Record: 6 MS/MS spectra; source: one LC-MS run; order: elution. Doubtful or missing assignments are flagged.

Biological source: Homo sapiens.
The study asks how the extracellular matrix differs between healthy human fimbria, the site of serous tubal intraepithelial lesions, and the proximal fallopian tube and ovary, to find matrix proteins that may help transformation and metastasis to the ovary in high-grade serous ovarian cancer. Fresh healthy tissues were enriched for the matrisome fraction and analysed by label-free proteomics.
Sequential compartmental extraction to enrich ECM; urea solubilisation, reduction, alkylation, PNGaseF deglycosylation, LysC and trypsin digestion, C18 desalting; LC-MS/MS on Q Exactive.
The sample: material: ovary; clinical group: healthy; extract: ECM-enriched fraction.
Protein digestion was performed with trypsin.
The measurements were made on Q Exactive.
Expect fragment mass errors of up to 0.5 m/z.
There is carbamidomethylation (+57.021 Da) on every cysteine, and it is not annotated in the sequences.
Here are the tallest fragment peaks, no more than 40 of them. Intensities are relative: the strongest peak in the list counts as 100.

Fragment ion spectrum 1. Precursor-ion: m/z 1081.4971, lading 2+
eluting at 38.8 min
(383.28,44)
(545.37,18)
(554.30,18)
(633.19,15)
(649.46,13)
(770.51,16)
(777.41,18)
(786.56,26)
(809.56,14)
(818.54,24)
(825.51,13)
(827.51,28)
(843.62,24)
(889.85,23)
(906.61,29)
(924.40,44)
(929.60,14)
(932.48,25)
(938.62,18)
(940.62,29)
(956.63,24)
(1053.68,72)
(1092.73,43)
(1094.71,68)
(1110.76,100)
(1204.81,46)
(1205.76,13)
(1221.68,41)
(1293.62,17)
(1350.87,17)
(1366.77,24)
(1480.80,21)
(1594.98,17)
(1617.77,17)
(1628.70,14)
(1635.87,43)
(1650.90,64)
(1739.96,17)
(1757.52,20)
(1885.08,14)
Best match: GAP[+15.9949]GPDGNNGAQGP[+15.9949]P[+15.9949]GPQGVQGGK
P(correct): 30%
Competing matches: GAP[+15.9949]GPDGNNGAQGPP[+15.9949]GP[+15.9949]QGVQGGK, 10%
Too few site-determining ions to place the modification firmly.
What each peak is, assuming the first:
m/z 545.37: y6
m/z 770.51: y8
m/z 827.51: y9
m/z 940.62: y10
m/z 1053.68: y11
m/z 1110.76: y12
m/z 1366.77: y15
m/z 1480.80: y16
m/z 1594.98: y17
m/z 932.48: y20²⁺
m/z 924.40: b11
m/z 1617.77: b18
m/z 809.56: y9-H2O
m/z 1221.68: y13-NH3
m/z 825.51: a10

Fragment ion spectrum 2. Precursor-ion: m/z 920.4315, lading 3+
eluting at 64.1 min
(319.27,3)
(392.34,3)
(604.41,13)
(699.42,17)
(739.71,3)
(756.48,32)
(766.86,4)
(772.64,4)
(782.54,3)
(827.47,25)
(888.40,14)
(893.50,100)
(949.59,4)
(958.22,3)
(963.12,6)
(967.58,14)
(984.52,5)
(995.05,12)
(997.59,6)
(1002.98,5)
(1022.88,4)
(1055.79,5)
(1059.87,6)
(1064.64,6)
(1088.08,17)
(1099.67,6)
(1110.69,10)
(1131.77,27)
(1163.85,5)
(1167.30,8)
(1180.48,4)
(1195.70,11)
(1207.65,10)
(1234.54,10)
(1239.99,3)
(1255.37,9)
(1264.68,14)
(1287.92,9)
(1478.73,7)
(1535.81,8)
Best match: QGPSGASGERGPP[+15.9949]GP[+15.9949]MGPP[+15.9949]GLAGPPGESGR
P(correct): 50%
Competing matches: QGPSGASGERGPP[+15.9949]GPM[+15.9949]GPP[+15.9949]GLAGPPGESGR, 10%; QGPSGASGERGP[+15.9949]P[+15.9949]GPMGPP[+15.9949]GLAGPPGESGR, 10%
Too few site-determining ions to place the modification firmly.
What each peak is, assuming the first:
m/z 319.27: y3
m/z 699.42: y7
m/z 756.48: y8
m/z 827.47: y9
m/z 997.59: y11
m/z 1110.69: y12
m/z 1207.65: y13
m/z 604.41: y13²⁺
m/z 1264.68: y14
m/z 888.40: y19²⁺
m/z 995.05: y21²⁺
m/z 1059.87: y22²⁺
m/z 1088.08: y23²⁺
m/z 1131.77: y24²⁺
m/z 1167.30: y25²⁺
m/z 1195.70: y26²⁺
m/z 1287.92: y28²⁺
m/z 984.52: b11
m/z 1064.64: b12-NH3
m/z 1234.54: b14-NH3
m/z 1478.73: b16-NH3
m/z 1535.81: b17-NH3
m/z 958.22: b21-H2O²⁺

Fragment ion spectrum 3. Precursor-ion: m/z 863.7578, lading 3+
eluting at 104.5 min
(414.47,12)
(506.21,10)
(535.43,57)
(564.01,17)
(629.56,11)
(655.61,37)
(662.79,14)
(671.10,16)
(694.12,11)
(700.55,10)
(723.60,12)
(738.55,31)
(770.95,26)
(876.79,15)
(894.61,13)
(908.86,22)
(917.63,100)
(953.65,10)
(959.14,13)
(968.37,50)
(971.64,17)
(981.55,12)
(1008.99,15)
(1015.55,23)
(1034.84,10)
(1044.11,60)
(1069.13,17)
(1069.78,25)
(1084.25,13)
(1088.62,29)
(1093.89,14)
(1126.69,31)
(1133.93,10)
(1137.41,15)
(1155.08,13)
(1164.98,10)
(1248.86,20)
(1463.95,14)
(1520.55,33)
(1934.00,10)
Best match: GSDGSVGPVGPAGPIGSAGPP[+15.9949]GFP[+15.9949]GAP[+15.9949]GPK
P(correct): 35%
What each peak is:
m/z 414.47: y4
m/z 655.61: y7
m/z 1069.78: y11
m/z 535.43: y11²⁺
m/z 1126.69: y12
m/z 564.01: y12²⁺
m/z 917.63: y21²⁺
m/z 1093.89: y25²⁺
m/z 1137.41: y26²⁺
m/z 981.55: b12
m/z 1248.86: b15
m/z 1463.95: b18
m/z 894.61: b22²⁺
m/z 968.37: b23²⁺
m/z 1088.62: b26²⁺
m/z 662.79: y15-H2O²⁺
m/z 908.86: y21-H2O²⁺
m/z 738.55: b9-H2O
m/z 723.60: b18-H2O²⁺
m/z 1164.98: b28-H2O²⁺
m/z 629.56: a8
m/z 953.65: a12
m/z 1015.55: y23²⁺ or b24-H2O²⁺
m/z 1044.11: y24²⁺ or b25-H2O²⁺

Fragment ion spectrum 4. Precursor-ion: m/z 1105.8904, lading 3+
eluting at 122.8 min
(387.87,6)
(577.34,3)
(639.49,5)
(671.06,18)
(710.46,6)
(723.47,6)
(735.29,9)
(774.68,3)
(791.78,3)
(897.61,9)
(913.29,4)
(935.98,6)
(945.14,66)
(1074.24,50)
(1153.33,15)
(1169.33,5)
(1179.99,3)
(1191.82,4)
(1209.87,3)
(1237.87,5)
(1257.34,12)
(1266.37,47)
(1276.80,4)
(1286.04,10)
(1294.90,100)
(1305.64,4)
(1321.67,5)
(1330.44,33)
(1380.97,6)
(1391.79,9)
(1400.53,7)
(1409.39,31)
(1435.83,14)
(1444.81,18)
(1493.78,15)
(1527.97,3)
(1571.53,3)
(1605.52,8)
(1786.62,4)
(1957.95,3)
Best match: GPSGEAGTAGP[+15.9949]P[+15.9949]GTP[+15.9949]GPQGLLGAP[+15.9949]GILGLP[+15.9949]GSRGER
P(correct): 40%
What each peak is:
m/z 387.87: y7²⁺
m/z 671.06: y13²⁺
m/z 735.29: y15²⁺
m/z 791.78: y16²⁺
m/z 1074.24: y22²⁺
m/z 1153.33: y24²⁺
m/z 1266.37: y26²⁺
m/z 1294.90: y27²⁺
m/z 1330.44: y28²⁺
m/z 1380.97: y29²⁺
m/z 1409.39: y30²⁺
m/z 1444.81: y31²⁺
m/z 1169.33: b14
m/z 1571.53: b35²⁺
m/z 1257.34: y26-H2O²⁺
m/z 1435.83: y31-H2O²⁺
m/z 1957.95: b23-H2O
m/z 1286.04: y27-H2O²⁺ or y27-NH3²⁺

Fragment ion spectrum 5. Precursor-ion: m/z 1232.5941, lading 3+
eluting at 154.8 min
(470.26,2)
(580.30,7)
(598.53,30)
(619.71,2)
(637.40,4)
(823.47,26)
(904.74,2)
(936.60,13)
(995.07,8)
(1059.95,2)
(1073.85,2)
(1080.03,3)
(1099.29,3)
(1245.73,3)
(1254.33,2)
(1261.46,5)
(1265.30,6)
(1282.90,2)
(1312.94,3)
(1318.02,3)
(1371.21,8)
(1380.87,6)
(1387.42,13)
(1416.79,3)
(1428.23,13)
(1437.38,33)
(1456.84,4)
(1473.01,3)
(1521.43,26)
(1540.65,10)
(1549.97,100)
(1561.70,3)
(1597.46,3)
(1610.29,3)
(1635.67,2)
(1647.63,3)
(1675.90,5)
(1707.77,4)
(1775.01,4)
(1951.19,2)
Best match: TGDAGPVGPP[+15.9949]GP[+15.9949]PGPPGPP[+15.9949]GPPSAGFDFSFLPQPPQEK
P(correct): 15%
Competing matches: TGDAGPVGPP[+15.9949]GPP[+15.9949]GP[+15.9949]PGPPGPPSAGFDFSFLPQPPQEK, 5%; TGDAGPVGPP[+15.9949]GP[+15.9949]PGPP[+15.9949]GPPGPPSAGFDFSFLPQPPQEK, 5%
Too few site-determining ions to place the modification firmly.
What each peak is, assuming the first:
m/z 598.53: y5
m/z 823.47: y7
m/z 936.60: y8
m/z 1080.03: y20²⁺
m/z 1254.33: y24²⁺
m/z 1282.90: y25²⁺
m/z 1387.42: y27²⁺
m/z 1473.01: y29²⁺
m/z 1521.43: y30²⁺
m/z 1380.87: b30²⁺
m/z 1437.38: b31²⁺
m/z 1561.70: y13-H2O
m/z 637.40: b8-H2O
m/z 1428.23: b31-H2O²⁺
m/z 1540.65: b33-H2O²⁺ or y31-H2O²⁺
m/z 1549.97: y31²⁺ or b33²⁺

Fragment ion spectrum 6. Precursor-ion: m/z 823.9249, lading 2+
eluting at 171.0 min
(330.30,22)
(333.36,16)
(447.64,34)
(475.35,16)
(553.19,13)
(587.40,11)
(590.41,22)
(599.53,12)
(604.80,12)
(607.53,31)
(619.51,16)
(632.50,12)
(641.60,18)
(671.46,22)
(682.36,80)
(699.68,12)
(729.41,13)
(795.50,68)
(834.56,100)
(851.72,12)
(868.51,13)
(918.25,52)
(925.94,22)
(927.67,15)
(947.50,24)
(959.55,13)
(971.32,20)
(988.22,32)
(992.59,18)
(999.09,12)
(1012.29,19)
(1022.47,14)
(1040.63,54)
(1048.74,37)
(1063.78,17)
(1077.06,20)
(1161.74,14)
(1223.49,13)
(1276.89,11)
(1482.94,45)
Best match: [+43.0058]-IVDDLTINLCNSVK
P(correct): 85%
Mods: carbamylation on the N-terminus; Mass error: +0.4 ppm; Bonds covered: 9 of 13; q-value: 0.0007
What each peak is:
m/z 333.36: y3
m/z 447.64: y4
m/z 607.53: y5
m/z 834.56: y7
m/z 947.50: y8
m/z 1048.74: y9
m/z 1161.74: y10
m/z 1276.89: y11
m/z 599.53: b5
m/z 927.67: b8
m/z 1040.63: b9
m/z 590.41: y5-NH3
m/z 682.36: b6-H2O
m/z 795.50: b7-H2O
m/z 1482.94: b13-H2O